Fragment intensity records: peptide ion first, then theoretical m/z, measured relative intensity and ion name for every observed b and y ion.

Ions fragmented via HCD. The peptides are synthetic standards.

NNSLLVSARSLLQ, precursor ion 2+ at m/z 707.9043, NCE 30
[147.076,17] (y1)
[229.093,71] (b2)
[260.160,12] (y2)
[316.125,46] (b3)
[429.209,24] (b4)
[521.786,8] (b10(2+))
[542.293,14] (b5)
[578.328,3] (b11(2+))
[616.378,12] (y5)
[641.362,4] (b6)
[687.415,18] (y6)
[774.447,86] (y7)
[873.515,100] (y8)
[955.532,5] (b9)
[986.599,93] (y9)
[1042.564,8] (b10)
[1099.683,33] (y10)
[1155.648,19] (b11)
[1186.715,29] (y11)
[1268.732,16] (b12)

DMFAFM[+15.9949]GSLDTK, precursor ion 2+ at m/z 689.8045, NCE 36
[147.113,15] (y1)
[247.075,100] (b2)
[248.160,60] (y2)
[363.187,27] (y3)
[384.184,2] (y7(2+))
[394.143,43] (b3)
[457.718,6] (y8(2+))
[465.180,10] (b4)
[476.271,16] (y4)
[563.304,14] (y5)
[620.325,64] (y6)
[767.360,31] (y7)
[914.429,32] (y8)
[985.466,24] (y9)
[1132.534,6] (y10)

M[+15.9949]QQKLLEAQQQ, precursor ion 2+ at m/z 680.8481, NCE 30
[147.076,100] (y1)
[275.135,34] (y2)
[276.101,22] (b2)
[403.194,10] (y3)
[404.160,24] (b3)
[444.236,10] (b7(2+))
[474.231,6] (y4)
[479.755,25] (b8(2+))
[532.255,7] (b4)
[543.784,32] (b9(2+))
[607.330,10] (y10(2+))
[607.814,26] (b10(2+))
[645.339,28] (b5)
[758.423,37] (b6)
[887.466,36] (b7)
[957.536,7] (y8)
[958.503,26] (b8)
[1086.561,36] (b9)
[1214.620,9] (b10)

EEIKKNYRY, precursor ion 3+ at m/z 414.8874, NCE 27
[182.081,9] (y1)
[259.092,5] (b2)
[338.182,18] (y2)
[372.195,27] (y5(2+))
[436.243,91] (y6(2+))
[492.785,100] (y7(2+))
[501.246,55] (y3)
[531.291,41] (b8(2+))
[557.306,23] (y8(2+))
[615.289,64] (y4)
[743.383,45] (y5)

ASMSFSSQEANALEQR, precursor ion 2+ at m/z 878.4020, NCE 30
[159.076,10] (b2)
[175.119,19] (y1)
[290.117,6] (b3)
[303.178,41] (y2)
[377.149,15] (b4)
[432.220,26] (y3)
[524.217,9] (b5)
[545.304,20] (y4)
[616.341,20] (y5)
[730.384,32] (y6)
[801.421,49] (y7)
[930.464,53] (y8)
[1058.522,36] (y9)
[1145.555,60] (y10)
[1232.587,100] (y11)
[1379.655,26] (y12)
[1466.687,15] (y13)

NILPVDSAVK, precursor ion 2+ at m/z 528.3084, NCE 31
[147.113,2] (y1)
[228.134,55] (b2)
[317.218,1] (y3)
[341.218,18] (b3)
[358.203,17] (y7(2+))
[404.250,7] (y4)
[414.745,8] (y8(2+))
[519.277,5] (y5)
[618.346,4] (y6)
[715.398,100] (y7)
[828.483,56] (y8)

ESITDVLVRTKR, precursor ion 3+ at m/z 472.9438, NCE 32
[175.119,11] (y1)
[217.082,5] (b2)
[280.685,1] (y4(2+))
[330.219,3] (y5(2+))
[386.761,10] (y6(2+))
[436.295,38] (y7(2+))
[493.809,45] (y8(2+))
[544.333,100] (y9(2+))
[600.875,18] (y10(2+))
[644.391,7] (y11(2+))

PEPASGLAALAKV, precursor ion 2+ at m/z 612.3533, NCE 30
[227.103,71] (b2)
[246.181,11] (y2)
[317.218,6] (y3)
[324.155,2] (b3)
[395.193,4] (b4)
[430.302,4] (y4)
[482.225,2] (b5)
[499.306,100] (y11(2+))
[501.340,5] (y5)
[563.827,1] (y12(2+))
[572.377,7] (y6)
[652.330,2] (b7)
[685.461,2] (y7)
[723.367,2] (b8)
[742.482,7] (y8)
[794.404,4] (b9)
[829.514,17] (y9)
[900.551,8] (y10)
[907.488,3] (b10)
[978.525,4] (b11)
[997.604,78] (y11)
[1126.647,3] (y12)

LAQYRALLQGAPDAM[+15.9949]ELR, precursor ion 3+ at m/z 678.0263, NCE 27
[175.119,2] (y1)
[185.128,7] (b2)
[288.203,3] (y2)
[313.187,3] (b3)
[408.740,5] (b7(2+))
[417.246,2] (y3)
[424.203,69] (y7(2+))
[459.721,4] (y8(2+))
[465.282,4] (b8(2+))
[529.311,10] (b9(2+))
[552.261,2] (y10(2+))
[557.822,28] (b10(2+))
[564.281,2] (y4)
[593.341,5] (b11(2+))
[608.803,1] (y11(2+))
[632.352,3] (b5)
[635.318,11] (y5)
[703.389,5] (b6)
[750.345,7] (y6)
[778.914,2] (y14(2+))
[816.473,18] (b7)
[847.398,100] (y7)
[860.446,7] (y15(2+))
[918.435,4] (y8)
[924.475,13] (y16(2+))
[929.557,18] (b8)
[959.994,5] (y17(2+))
[975.456,22] (y9)
[1057.615,6] (b9)
[1103.515,4] (y10)
[1114.637,7] (b10)
[1185.674,21] (b11)